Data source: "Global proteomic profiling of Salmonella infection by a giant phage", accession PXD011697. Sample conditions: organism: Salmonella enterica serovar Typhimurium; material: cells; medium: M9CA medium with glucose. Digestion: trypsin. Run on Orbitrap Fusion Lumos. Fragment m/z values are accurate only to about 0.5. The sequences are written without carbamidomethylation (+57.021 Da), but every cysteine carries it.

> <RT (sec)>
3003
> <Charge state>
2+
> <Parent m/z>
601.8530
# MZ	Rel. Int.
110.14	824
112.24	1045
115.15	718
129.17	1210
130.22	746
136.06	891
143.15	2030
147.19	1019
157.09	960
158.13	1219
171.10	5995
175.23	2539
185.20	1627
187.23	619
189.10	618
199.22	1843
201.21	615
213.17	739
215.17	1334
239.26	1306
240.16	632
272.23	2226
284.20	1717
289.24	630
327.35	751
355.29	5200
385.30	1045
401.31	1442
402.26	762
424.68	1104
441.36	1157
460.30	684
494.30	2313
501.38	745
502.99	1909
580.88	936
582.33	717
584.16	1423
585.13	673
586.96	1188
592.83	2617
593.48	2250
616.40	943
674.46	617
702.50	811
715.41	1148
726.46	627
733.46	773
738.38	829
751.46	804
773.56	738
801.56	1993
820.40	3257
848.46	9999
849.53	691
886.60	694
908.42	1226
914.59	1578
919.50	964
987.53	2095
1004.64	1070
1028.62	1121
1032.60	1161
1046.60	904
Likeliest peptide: VVRPSYVLGGR (prob. 0.99)
Modifications: none | Precursor mass error: -1.4 ppm | Intensity explained: 56% | Bond coverage: 7 of 10 | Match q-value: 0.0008 | Order not fixed by the main ion series: S5-Y6
Marked peaks: 136.06 = imm Y, 157.09 = y1-H2O, 158.13 = y1-NH3, 171.10 = a2, 175.23 = y1, 199.22 = b2, 215.17 = y2-NH3, 272.23 = y3-NH3, 289.24 = y3, 327.35 = a3, 355.29 = b3, 385.30 = y4-NH3, 401.31 = b7++, 402.26 = y4, 501.38 = y5, 502.99 = y9++, 592.83 = p-H2O++, 674.46 = a6, 702.50 = b6, 733.46 = y7-H2O, 751.46 = y7, 773.56 = a7, 801.56 = b7, 848.46 = y8, 849.53 = y8 13C, 886.60 = a8, 914.59 = b8, 1004.64 = y9, 1028.62 = b10